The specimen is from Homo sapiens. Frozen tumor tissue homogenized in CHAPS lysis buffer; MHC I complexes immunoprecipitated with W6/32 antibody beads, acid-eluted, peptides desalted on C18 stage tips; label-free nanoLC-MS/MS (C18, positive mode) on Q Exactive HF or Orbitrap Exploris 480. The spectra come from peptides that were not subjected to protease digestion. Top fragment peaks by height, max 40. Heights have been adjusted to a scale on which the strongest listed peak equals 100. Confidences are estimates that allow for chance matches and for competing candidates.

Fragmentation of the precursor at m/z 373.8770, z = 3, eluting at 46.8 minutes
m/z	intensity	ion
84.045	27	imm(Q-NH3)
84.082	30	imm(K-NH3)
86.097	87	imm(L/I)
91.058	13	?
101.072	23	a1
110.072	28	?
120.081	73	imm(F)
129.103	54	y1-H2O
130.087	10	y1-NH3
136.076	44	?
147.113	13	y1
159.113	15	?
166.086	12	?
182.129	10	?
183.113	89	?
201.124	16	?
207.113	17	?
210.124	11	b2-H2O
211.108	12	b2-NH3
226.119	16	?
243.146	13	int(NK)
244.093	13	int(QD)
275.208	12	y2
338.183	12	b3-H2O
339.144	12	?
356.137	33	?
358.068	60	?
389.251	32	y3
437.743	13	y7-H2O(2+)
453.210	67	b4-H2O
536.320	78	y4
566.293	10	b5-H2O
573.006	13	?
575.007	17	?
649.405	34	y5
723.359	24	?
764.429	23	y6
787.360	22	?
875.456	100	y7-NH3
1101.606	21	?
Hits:
  QVQDLFNKK, 0.99
PTMs: none
Cleavages seen: 6 of 8
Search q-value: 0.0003
Protein: General transcription factor II-I repeat domain-containing protein 1 (GTF2IRD1, Q9UHL9)
Protein positions: 708-716
Taxon: Homo sapiens
Observed mass: 1118.609 Da